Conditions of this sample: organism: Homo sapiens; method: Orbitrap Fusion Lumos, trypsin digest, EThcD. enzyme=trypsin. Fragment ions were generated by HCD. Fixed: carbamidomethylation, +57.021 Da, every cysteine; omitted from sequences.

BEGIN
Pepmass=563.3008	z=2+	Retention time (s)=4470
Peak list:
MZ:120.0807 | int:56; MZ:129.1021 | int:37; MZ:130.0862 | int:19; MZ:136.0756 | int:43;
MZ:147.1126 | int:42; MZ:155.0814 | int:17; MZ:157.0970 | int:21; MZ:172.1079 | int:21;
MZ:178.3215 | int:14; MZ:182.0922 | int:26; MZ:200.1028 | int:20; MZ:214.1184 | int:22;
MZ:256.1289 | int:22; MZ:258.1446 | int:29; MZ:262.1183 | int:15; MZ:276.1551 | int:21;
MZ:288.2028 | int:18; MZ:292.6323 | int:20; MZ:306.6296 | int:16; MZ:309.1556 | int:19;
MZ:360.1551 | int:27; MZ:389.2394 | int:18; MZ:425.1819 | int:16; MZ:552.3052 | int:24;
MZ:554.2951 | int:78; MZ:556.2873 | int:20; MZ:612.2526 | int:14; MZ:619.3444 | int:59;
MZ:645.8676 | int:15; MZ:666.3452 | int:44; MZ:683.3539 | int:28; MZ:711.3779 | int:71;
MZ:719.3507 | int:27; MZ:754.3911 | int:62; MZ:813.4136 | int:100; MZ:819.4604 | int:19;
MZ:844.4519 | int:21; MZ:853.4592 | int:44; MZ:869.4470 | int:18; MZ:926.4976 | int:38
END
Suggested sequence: QAIFNYLEK
Confidence in the match: confident
Modifications: none
Elemental formula: C53H80N12O15
Monoisotopic mass: 1124.5866 Da
Backbone bonds with an ion: 7 of 8
Interpreted peaks: {"120.0807": "immonium F", "129.1021": "y1-18", "130.0862": "y1-17", "136.0756": "immonium Y", "147.1126": "y1", "172.1079": "a2", "182.0922": "b2-18", "200.1028": "b2", "258.1446": "y2-18", "262.1183": "int FN", "276.1551": "y2", "389.2394": "y3", "425.1819": "int FNY", "552.3052": "y4", "554.2951": "parent-18^2", "556.2873": "b5-18", "666.3452": "y5", "719.3507": "b6-18", "813.4136": "y6", "926.4976": "y7"}